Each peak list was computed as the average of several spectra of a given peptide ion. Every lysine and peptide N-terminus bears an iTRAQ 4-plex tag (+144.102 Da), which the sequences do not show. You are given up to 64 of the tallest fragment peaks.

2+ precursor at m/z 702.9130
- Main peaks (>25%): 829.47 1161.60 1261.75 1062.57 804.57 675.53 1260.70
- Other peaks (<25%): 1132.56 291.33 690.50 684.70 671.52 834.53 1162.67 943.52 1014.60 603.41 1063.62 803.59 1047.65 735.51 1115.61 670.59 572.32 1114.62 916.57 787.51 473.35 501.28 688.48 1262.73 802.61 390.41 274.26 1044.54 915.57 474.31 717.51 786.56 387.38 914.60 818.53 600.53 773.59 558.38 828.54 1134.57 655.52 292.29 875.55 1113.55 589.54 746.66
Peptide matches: {"VVEEEVIATK": "very high, 99%"}
Theoretical neutral mass: 1403.8115 Da
Explained intensity: 52%
Bonds covered: 6 of 9
Matched peaks:
* 291.33 = y1
* 675.53 = y5
* 804.57 = y6
* 1062.57 = y8
* 1161.60 = y9
* 829.47 = b6
* 1114.62 = b9
* 274.26 = y1-NH3
* 558.38 = y4-H2O
* 786.56 = y6-H2O
* 787.51 = y6-NH3
* 915.57 = y7-H2O
* 916.57 = y7-NH3
* 1044.54 = y8-H2O
* 572.32 = y9-H2O++
* 914.60 = a7
* 1063.62 = y8 M+1
* 1162.67 = y9 M+1

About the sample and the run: Derived from Arabidopsis thaliana. The spectra were recorded with CID fragmentation. Fragment masses are of low resolution, good to about 0.5 m/z.